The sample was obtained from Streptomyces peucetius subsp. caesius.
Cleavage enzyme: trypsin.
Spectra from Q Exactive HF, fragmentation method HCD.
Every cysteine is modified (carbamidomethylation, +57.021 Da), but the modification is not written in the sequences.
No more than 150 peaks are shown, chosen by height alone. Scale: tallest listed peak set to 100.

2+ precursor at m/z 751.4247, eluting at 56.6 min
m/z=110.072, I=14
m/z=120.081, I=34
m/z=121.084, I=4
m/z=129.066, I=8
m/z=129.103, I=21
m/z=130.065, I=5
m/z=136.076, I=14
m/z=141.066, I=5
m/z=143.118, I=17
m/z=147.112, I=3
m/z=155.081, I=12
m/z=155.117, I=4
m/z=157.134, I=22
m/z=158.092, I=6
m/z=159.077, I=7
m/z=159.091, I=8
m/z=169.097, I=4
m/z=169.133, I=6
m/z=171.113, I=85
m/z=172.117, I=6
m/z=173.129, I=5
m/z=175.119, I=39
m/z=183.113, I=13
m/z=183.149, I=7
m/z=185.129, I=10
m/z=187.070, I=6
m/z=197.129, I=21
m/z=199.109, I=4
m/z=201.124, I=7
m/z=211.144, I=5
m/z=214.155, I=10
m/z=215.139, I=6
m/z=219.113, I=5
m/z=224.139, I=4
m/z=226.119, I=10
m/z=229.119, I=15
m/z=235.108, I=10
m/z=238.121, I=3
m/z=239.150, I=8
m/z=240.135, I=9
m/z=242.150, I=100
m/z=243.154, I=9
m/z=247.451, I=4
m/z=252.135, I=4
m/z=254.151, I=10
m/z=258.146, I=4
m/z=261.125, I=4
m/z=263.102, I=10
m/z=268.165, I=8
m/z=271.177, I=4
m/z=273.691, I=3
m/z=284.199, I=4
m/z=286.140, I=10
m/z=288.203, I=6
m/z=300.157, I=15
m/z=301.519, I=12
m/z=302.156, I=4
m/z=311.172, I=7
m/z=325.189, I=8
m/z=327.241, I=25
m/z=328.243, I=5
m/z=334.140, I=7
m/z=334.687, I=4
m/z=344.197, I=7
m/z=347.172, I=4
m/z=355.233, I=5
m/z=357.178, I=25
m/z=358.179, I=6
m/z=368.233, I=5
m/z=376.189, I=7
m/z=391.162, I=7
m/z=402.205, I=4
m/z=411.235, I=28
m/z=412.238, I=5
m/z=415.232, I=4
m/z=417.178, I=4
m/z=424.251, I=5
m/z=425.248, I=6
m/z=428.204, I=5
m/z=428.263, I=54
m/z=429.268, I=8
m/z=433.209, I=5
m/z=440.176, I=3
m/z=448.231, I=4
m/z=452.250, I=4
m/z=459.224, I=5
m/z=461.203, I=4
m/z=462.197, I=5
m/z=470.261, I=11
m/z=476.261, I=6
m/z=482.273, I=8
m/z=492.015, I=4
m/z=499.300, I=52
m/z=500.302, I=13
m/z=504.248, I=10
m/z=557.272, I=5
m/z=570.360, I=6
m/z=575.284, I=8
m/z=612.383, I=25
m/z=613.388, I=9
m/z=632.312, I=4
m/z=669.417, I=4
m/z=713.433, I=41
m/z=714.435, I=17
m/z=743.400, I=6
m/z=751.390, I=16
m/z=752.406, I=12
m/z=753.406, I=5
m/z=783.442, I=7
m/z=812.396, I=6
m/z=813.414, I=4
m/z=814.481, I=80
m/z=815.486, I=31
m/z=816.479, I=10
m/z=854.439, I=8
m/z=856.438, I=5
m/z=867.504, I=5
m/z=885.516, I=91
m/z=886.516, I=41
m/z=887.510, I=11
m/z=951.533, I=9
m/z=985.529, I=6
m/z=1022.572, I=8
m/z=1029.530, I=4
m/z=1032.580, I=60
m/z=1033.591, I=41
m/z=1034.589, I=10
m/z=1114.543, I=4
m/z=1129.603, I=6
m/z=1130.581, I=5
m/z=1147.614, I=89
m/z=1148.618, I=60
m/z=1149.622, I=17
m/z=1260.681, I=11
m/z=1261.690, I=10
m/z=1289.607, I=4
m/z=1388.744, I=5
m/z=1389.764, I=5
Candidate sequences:
#1 IGAIDFATTIAPGVR (confidence 99%)
PTMs: none | Chemical formula: C68H112N18O20 | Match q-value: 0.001 | Organism: Streptomyces peucetius | Precursor neutral mass: 1500.835 Da | Order taken from the database: P12-V14
Annotated peaks: 120.081 imm(F), 121.084 imm(F) 13C, 129.066 GA internal, 143.118 a2+, 155.081 PG internal, 157.134 AI-CO internal, 158.092 y1-NH3+, 169.097 AP internal, 171.113 b2+, 172.117 b2+ 13C, 175.119 y1+, 185.129 AI internal, 197.129 TI-H2O internal, 201.124 ID-CO internal, 214.155 a3+, 215.139 TI internal, 219.113 FA internal, 224.139 b3-H2O+, 226.119 APG internal, 229.119 ID internal, 235.108 DF-CO internal, 242.150 b3+, 243.154 b3+ 13C, 254.151 PGV internal, 263.102 DF internal, 300.157 AID internal, 325.189 APGV internal, 327.241 a4+, 328.243 a4+ 13C, 334.140 DFA internal, 355.233 b4+, 357.178 GAID internal, 358.179 GAID internal 13C, 376.189 IDF internal, 411.235 y4-NH3+, 412.238 y4-NH3+ 13C, 428.263 y4+, 429.268 y4+ 13C, 452.250 b5-H2O+, 470.261 b5+, 482.273 y5-NH3+, 499.300 y5+, 500.302 y5+ 13C, 612.383 y6+, 613.388 y6+ 13C, 713.433 y7+, 714.435 y7+ 13C, 814.481 y8+, 815.486 y8+ 13C, 867.504 y9-H2O+, 885.516 y9+, 886.516 y9+ 13C, 985.529 b10-H2O+, 1032.580 y10+, 1033.591 y10+ 13C, 1034.589 y10+ 13C2, 1129.603 y11-H2O+, 1130.581 y11-NH3+, 1147.614 y11+, 1148.618 y11+ 13C, 1149.622 y11+ 13C2, 1388.744 y14+